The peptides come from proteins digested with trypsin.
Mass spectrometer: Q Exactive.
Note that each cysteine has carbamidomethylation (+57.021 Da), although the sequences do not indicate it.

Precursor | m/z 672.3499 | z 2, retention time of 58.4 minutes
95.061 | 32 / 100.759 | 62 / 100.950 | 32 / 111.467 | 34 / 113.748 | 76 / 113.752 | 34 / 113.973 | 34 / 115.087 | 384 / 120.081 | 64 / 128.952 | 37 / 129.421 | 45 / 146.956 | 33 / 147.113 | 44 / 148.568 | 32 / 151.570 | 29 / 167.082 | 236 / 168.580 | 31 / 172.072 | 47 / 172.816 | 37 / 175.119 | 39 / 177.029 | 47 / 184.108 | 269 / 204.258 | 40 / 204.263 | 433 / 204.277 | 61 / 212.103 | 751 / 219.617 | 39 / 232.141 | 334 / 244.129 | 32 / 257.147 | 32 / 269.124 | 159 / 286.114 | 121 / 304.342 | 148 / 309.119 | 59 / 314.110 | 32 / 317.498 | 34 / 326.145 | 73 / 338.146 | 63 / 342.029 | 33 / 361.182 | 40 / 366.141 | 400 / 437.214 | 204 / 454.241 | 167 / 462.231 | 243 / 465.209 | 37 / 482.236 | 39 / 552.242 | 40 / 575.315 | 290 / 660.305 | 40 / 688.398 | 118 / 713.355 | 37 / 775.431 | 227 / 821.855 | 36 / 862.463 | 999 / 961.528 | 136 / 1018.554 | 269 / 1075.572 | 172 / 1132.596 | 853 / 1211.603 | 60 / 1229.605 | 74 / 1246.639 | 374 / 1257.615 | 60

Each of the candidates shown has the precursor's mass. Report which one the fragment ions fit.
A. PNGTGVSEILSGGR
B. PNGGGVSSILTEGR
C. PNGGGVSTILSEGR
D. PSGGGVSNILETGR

Candidate B. How many b and y ions does each candidate match? 7 for A, 17 for B, 14 for C and 6 for D.

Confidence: 0.99
Labelled peaks: 175.119 y1; 232.141 y2; 361.182 y3; 462.231 y4; 575.315 y5; 688.398 y6; 775.431 y7; 862.463 y8; 961.528 y9; 1018.554 y10; 1075.572 y11; 1132.596 y12; 1246.639 y13; 212.103 b2; 269.124 b3; 326.145 b4; 482.236 b6; 1229.605 y13-NH3; 309.119 b4-NH3; 366.141 b5-NH3; 465.209 b6-NH3; 552.242 b7-NH3; 184.108 a2; 454.241 a6; 172.072 int(NG); 244.129 int(GVS); 286.114 int(NGGG)